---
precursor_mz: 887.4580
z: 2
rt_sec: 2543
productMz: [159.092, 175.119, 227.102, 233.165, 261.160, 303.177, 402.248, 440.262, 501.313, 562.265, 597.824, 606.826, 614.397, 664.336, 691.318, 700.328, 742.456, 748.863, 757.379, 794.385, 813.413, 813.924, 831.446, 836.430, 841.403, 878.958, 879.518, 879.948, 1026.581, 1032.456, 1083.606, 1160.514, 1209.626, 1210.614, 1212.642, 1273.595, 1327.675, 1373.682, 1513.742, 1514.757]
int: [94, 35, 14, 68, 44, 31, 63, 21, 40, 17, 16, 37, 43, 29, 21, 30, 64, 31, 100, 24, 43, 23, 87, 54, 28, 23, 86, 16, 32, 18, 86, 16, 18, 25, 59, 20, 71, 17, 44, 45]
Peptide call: FLWDEGFHQLVVQR
ID confidence: high
Elemental formula: C84H120N22O21
Mass error: +0.9 ppm
Matched intensity: 76%
Protein match: Mannosyl-oligosaccharide glucosidase (MOGS, Q13724)
Observed mass: 1772.901 Da
Residues the ladder does not order: none
Identified fragments: 159.092 (immonium W); 175.119 (y1); 233.165 (a2); 261.160 (b2); 303.177 (y2); 402.248 (y3); 440.262 (y7^2+); 501.313 (y4); 562.265 (b4); 597.824 (y10-H2O^2+); 606.826 (y10^2+); 614.397 (y5); 664.336 (y11^2+); 742.456 (y6); 748.863 (y12-NH3^2+); 757.379 (y12^2+); 813.924 (y13^2+); 879.518 (y7); 1026.581 (y8); 1032.456 (b8); 1083.606 (y9); 1160.514 (b9); 1212.642 (y10); 1273.595 (b10); 1327.675 (y11); 1513.742 (y12); 1514.757 (y12 iso1)

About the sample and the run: The origin of the sample is Homo sapiens. The method of fragmentation was HCD.